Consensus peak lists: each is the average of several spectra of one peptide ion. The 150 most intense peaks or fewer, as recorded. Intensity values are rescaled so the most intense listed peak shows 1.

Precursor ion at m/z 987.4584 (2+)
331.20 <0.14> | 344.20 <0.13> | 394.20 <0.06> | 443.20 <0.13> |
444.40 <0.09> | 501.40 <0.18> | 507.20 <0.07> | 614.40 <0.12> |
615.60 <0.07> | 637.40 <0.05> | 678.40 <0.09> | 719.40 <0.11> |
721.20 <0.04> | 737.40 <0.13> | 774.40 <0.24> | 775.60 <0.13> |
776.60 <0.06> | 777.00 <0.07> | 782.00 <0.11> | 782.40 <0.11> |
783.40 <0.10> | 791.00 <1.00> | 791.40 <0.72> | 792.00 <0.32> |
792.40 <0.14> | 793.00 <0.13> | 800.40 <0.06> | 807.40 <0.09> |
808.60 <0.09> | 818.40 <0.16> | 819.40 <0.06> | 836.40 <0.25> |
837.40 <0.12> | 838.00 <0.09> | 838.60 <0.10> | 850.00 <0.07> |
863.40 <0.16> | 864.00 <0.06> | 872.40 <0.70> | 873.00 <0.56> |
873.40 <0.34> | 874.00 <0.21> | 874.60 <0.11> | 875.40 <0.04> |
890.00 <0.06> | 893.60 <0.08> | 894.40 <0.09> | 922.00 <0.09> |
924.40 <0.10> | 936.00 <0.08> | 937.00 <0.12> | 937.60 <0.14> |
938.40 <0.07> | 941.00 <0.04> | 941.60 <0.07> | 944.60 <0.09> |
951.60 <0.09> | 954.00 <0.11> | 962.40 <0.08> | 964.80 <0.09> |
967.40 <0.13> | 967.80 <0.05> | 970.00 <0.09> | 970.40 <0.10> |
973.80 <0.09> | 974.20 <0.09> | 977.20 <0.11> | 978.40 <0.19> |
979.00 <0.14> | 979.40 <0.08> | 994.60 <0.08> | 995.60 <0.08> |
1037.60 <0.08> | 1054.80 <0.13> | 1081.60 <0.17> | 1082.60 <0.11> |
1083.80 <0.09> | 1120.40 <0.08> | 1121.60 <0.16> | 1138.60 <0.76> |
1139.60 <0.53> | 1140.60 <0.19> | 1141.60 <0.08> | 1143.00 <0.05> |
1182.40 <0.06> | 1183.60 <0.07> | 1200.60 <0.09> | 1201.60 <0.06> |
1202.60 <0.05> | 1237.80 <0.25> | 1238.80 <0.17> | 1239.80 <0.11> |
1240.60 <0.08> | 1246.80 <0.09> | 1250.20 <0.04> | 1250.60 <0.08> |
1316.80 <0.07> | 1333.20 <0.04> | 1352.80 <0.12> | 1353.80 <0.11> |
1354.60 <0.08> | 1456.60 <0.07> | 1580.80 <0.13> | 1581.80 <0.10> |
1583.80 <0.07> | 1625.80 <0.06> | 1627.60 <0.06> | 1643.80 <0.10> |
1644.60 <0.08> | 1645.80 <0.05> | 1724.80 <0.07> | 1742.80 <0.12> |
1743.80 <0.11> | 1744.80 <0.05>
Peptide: TEYPMDVGSGYC(+57.02)LGIVGR, 99%
PTMs: carbamidomethylation on C12 | Formula: C85H132N22O28S2 | Bonds covered: 14 of 17 | Taxon: Danio rerio
Annotation:
  331.20 y3+
  394.20 b3+
  501.40 y5+
  614.40 y6+
  719.40 b6-H2O+
  737.40 b6+
  774.40 y7+
  775.60 y7+ isotope
  791.00 y15++
  818.40 b7-H2O+
  836.40 b7+
  837.40 b7+ isotope
  872.40 y16++
  937.00 y17++
  937.60 y8+
  938.40 y8+ isotope
  962.40 b9-H2O+
  978.40 precursor-H2O++
  994.60 y9+
  1037.60 b10+
  1081.60 y10+
  1082.60 y10+ isotope
  1121.60 y11-NH3+
  1138.60 y11+
  1139.60 y11+ isotope
  1182.40 b11-H2O+
  1200.60 b11+
  1201.60 b11+ isotope
  1237.80 y12+
  1238.80 y12+ isotope
  1352.80 y13+
  1353.80 y13+ isotope
  1456.60 b13-NH3+
  1580.80 y15+
  1581.80 y15+ isotope
  1625.80 b15-H2O+
  1643.80 b15+
  1724.80 b16-H2O+
  1742.80 b16+

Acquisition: Organism of origin: Danio rerio. The method of fragmentation was CID. Fragment m/z values are accurate only to about 0.5.